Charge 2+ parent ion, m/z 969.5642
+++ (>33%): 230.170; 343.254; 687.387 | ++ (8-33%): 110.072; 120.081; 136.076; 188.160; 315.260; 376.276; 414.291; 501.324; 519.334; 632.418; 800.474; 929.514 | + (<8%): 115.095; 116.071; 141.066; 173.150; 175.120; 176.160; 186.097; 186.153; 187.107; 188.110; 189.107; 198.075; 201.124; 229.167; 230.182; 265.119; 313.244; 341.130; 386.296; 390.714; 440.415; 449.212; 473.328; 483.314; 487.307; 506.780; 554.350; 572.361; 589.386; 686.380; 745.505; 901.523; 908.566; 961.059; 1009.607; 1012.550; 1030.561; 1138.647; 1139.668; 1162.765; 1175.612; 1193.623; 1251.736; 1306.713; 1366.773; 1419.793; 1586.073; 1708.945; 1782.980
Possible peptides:
1. (tmt)-LASADIETYLLE(me)K(tmt) (0.90)
Modifications: a TMT 6/10/11-plex tag on the N-terminus, methylation on E12 and a TMT 6/10/11-plex tag on K13
Formula: C83[13C]8H150N16[15N]2O27
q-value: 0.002
Neutral mass: 1937.114 Da
Fragment ions: immonium Y = 136.076, cleaved tag = 230.170, int. TY = 265.119, a1 = 315.260, b1 = 343.254, y1 = 376.276, a2 = 386.296, b2 = 414.291, a3 = 473.328, b3-H2O = 483.314, b3 = 501.324, y2 = 519.334, b4-H2O = 554.350, b4 = 572.361, y3 = 632.418, b5 = 687.387, y4 = 745.505, b6 = 800.474, a7 = 901.523, y5 = 908.566, b7 = 929.514, p-NH3²⁺ = 961.059, y6 = 1009.607, b8-H2O = 1012.550, b8 = 1030.561, y7 = 1138.647, b9-H2O = 1175.612, b9 = 1193.623, y8 = 1251.736, b10 = 1306.713, y9 = 1366.773, b11 = 1419.793

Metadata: Material from Mus musculus was analysed. Recorded for this sample: strain: C57BL/6 background; material: tibialis anterior muscle; health: mixed: healthy and Duchenne muscular dystrophy models; multiplexed genotypes: wild type, mdx, mdx52 (3 mice each); fraction: IEF fraction 65. enzyme=trypsin. Tandem mass spectra were obtained on Q Exactive by means of HCD fragmentation.